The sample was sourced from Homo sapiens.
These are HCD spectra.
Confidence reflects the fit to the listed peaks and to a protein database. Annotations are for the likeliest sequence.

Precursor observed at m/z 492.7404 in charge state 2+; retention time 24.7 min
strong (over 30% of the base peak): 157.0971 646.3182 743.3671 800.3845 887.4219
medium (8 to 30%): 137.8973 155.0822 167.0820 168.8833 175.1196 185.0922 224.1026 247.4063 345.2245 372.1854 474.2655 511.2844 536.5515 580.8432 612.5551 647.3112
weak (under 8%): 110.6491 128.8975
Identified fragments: 175.12 y1 +R | 345.22 y3 +VA | 474.27 y4 +E | 646.32 y6 +GD | 743.37 y7 +P | 372.19 y7++ | 800.38 y8 +G | 887.42 y9 +S | 185.09 b2 +PS | 167.08 b2-H2O | 224.10 b3-H2O | 157.10 a2 | 155.08 internal GP
Proposed sequence: PSGPGDEVAR (0.99)
PTMs: none | Calculated mass: 983.4672 Da | From protein: Arfaptin-2 (ARFIP2, P53365) | Measured neutral mass: 983.466 Da | Stretches of unproven order: G5-D6, V8-A9